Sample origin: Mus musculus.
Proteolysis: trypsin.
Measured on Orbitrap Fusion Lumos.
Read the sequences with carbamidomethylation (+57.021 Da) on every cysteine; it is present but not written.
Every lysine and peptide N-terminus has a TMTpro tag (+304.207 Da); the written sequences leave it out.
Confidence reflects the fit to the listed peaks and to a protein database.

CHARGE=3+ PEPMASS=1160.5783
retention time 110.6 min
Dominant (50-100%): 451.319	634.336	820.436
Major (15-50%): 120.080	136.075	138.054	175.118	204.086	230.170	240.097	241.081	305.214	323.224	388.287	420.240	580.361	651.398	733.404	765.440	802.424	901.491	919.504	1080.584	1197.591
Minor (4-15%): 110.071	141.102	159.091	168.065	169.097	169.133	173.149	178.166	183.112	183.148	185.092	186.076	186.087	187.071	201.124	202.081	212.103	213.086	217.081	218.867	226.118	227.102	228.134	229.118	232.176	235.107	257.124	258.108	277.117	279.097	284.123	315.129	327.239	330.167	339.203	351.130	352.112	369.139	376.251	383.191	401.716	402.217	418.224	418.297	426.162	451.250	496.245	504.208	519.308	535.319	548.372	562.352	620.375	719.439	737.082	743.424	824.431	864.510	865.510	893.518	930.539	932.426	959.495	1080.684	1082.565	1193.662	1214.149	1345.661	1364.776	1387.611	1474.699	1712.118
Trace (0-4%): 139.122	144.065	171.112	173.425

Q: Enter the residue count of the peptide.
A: The peptide has 25 residues.

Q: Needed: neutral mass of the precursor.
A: First m/z − 1.00728, then × 3: 3478.713 Da.

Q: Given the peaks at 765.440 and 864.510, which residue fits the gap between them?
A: Difference 99.070, in line with valine (V) (residue mass 99.068).

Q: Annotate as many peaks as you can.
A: y1+ +K = 451.319; y2+ +E = 580.361; y3+ +A = 651.398; y4+ +N = 765.440; y5+ +V = 864.510; y7+ +SE = 1080.584; y8+ +L = 1193.662; b1+ +D = 420.240; b2+ +V = 519.308; b3+ +D = 634.336; b4+ +V = 733.404; b5+ +S = 820.436; b6+ +V = 919.504; b7+ +Y = 1082.565; b8+ +D = 1197.591; y2-H2O+ = 562.352; b5-H2O+ = 802.424; b6-H2O+ = 901.491; int GL = 171.112; int LS-H2O = 183.112; int NA = 186.087; int EG = 187.071; int LS = 201.124; int SE = 217.081; int EV = 229.118; int EQ-H2O = 240.097; int QQ = 257.124; int EQ = 258.108; int FE = 277.117; int YD = 279.097; int QEG = 315.129; int LSE = 330.167; int YDF = 426.162; Imm-F = 120.080; Imm-Y = 136.075; intact tag = 305.214; y5+ M+1 = 865.510

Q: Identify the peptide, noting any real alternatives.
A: DVDVSVYDFEEEQQEGLLSEVNAEK
Match probability: 99%

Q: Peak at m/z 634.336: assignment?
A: m/z 634.336 is b3+: the first 3 residues (DVD), charge 1+.

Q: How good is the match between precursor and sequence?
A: By calculation the m/z is 1160.5781, which means an error of +0.2 ppm.